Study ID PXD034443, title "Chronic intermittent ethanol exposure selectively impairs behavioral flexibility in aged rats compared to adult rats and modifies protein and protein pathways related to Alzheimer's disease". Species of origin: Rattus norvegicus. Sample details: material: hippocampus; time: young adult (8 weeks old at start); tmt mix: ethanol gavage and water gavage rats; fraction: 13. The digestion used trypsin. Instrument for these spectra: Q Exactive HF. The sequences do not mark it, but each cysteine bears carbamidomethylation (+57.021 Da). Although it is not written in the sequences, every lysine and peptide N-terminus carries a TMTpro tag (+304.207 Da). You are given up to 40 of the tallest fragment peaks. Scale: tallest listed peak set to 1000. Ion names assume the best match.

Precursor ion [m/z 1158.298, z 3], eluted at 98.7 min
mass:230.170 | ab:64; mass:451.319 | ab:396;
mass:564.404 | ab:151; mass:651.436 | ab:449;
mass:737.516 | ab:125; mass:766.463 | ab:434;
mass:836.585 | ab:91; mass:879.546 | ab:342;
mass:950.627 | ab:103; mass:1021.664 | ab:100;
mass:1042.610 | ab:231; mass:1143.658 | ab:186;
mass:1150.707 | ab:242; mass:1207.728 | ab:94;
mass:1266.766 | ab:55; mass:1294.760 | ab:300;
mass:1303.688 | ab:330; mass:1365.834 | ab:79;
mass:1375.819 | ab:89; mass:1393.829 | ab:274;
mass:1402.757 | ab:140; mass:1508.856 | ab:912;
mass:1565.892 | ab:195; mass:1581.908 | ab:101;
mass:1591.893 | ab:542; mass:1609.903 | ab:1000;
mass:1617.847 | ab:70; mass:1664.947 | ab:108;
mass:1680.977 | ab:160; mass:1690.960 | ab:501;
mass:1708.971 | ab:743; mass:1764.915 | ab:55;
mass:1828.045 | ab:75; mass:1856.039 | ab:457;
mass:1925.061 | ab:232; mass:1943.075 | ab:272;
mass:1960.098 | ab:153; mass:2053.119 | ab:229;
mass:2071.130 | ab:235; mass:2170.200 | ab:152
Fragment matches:
451.319  y1 +K
564.404  y2 +L
651.436  y3 +S
766.463  y4 +D
879.546  y5 +L
1042.610  y6 +Y
1143.658  y7 +T
1303.688  y8 +C
1402.757  y9 +V
1617.847  y11 +SQ
1764.915  y12 +F
737.516  b1 +K
836.585  b2 +V
950.627  b3 +N
1021.664  b4 +A
1150.707  b5 +E
1207.728  b6 +G
1294.760  b7 +S
1393.829  b8 +V
1508.856  b9 +D
1609.903  b10 +T
1708.971  b11 +V
1856.039  b12 +F
1943.075  b13 +S
2071.130  b14 +Q
2170.200  b15 +V
1375.819  b8-H2O
1591.893  b10-H2O
1690.960  b11-H2O
1925.061  b13-H2O
2053.119  b14-H2O
1266.766  a7
1365.834  a8
1581.908  a10
1680.977  a11
1828.045  a12
Ranked matches:
* KVNAEGSVDTVFSQVCTYLDSLK: 99%
Formula: C135[13C]21H253N31[15N]6O48S
Measured neutral mass: 3471.872 Da